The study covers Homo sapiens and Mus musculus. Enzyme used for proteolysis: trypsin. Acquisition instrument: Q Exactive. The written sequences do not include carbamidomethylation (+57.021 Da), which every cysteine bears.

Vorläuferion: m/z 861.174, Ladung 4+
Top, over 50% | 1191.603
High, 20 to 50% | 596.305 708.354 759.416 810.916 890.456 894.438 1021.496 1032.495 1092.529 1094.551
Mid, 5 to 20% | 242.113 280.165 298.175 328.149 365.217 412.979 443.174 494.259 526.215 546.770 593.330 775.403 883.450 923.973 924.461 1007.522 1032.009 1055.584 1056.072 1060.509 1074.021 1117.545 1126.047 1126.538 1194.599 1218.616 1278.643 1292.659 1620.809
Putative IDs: {"RLNIFDMMAVTKEAPETDTSPSLWDVEFAK": "99%"}
PTMs: none; Backbone bonds with an ion: 19 of 29; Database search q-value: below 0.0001; Neutral mass: 3440.667 Da
Peaks accounted for:
internal PSL-H2O: 280.165
internal PSL: 298.175
internal PET: 328.149
y3: 365.217
y4: 494.259
b9²⁺: 546.770
y5: 593.330
b10²⁺: 596.305
y6: 708.354
b6: 759.416
b13²⁺: 775.403
b14²⁺: 810.916
b7: 890.456
y7: 894.438
b16²⁺: 923.973
y8: 1007.522
b8: 1021.496
b18²⁺: 1032.009
b19-NH3²⁺: 1074.021
b9: 1092.529
y9: 1094.551
b20-NH3²⁺: 1117.545
b20²⁺: 1126.047
b10: 1191.603
y11: 1278.643
b11: 1292.659
b14: 1620.809